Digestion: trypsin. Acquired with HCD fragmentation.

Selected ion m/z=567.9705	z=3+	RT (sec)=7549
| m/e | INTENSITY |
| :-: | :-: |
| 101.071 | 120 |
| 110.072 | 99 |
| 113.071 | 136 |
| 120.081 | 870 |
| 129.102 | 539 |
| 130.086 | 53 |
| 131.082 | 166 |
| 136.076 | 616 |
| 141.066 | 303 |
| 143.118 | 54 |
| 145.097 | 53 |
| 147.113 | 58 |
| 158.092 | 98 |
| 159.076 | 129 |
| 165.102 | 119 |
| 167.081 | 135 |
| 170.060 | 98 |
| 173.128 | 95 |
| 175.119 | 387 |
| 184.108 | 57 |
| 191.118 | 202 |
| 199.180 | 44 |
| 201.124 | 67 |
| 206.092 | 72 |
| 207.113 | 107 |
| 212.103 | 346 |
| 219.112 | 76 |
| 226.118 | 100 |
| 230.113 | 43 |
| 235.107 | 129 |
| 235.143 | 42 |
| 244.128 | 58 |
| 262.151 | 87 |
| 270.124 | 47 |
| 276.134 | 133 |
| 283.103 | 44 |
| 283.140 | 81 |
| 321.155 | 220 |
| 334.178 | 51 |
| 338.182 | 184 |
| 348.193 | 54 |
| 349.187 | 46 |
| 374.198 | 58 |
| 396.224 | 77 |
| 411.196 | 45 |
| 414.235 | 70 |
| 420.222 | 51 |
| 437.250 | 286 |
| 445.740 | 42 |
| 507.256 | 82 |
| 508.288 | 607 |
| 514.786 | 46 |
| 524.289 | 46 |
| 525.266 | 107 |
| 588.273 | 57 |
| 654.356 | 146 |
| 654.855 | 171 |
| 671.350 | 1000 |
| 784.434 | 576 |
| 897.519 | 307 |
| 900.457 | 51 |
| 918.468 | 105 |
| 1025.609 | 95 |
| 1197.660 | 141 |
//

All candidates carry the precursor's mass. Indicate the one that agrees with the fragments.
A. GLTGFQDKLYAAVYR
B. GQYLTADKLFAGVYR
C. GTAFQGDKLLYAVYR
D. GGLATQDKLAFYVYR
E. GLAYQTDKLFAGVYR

GTAFQGDKLLYAVYR (C). Compare the matched b and y ions: 4 for A, 3 for B, 12 for C, 4 for D and 3 for E.

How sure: 99%
Ion assignments: 671.350 [y5] | 120.081 [imm F] | 136.076 [imm Y] | 508.288 [y4] | 784.434 [y6] | 175.119 [y1] | 212.103 [b3-H2O] | 897.519 [y7] | 141.066 [b2-H2O] | 437.250 [y3] | 321.155 [y2-NH3] | 191.118 [internal-AF-CO] | 338.182 [y2] | 654.855 [y11-NH3^2] | 131.082 [a2] | 654.356 [y11-H2O^2] | 1197.660 [y10] | 276.134 [internal-FQ] | 159.076 [b2] | 235.107 [internal-YA] | 101.071 [imm Q] | 207.113 [internal-YA-CO] | 918.468 [b9] | 158.092 [y1-NH3] | 1025.609 [y8] | 219.112 [internal-AF] | 414.235 [internal-GDKL] | 244.128 [internal-DK] | 348.193 [internal-LYA] | 420.222 [y3-NH3] | 334.178 [internal-YAV] | 900.457 [b9-H2O] | 230.113 [b3]